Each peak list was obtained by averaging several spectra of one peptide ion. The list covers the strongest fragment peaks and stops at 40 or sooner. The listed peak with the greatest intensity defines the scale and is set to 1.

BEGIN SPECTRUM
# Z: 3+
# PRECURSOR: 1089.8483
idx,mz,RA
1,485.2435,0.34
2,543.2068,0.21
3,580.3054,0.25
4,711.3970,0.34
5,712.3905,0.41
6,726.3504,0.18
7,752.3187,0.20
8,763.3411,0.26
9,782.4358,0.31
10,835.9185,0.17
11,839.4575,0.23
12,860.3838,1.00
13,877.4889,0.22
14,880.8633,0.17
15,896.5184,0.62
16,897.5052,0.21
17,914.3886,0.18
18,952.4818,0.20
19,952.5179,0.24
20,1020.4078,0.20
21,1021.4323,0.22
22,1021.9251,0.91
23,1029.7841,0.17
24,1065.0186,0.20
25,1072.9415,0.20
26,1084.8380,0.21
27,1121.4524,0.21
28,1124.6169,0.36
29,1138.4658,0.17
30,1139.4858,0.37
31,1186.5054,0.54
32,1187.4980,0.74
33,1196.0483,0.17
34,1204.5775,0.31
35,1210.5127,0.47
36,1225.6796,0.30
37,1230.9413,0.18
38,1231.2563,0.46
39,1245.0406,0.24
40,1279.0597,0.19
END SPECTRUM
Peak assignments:
  485.2435 y3 +YFR
  763.3411 y5 +DY
  860.3838 y6 +P
  1138.4658 y8 +DY
  880.8633 y13²⁺
  1021.9251 y16²⁺ +PAN
  1279.0597 y22²⁺
  711.3970 b8
  782.4358 b9 +A
  952.5179 b11 +IG
  1124.6169 b13 +TA
  1225.6796 b14 +T
  1121.4524 y8-NH3
  580.3054 b7-H2O
  877.4889 b10-H2O
Peptide candidates:
1) ATGPATVLAIGTATPANC[Carbamidomethyl]VYQ[Deamidated]ADYPDYYFR, probability 55%
2) ATGPATVLAIGTATPAN[Deamidated]C[Carbamidomethyl]VYQADYPDYYFR, probability 35%
Positional isomers that this scan does not fully resolve.

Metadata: The sample was taken from Zea mays. Precursor fragmentation: CID.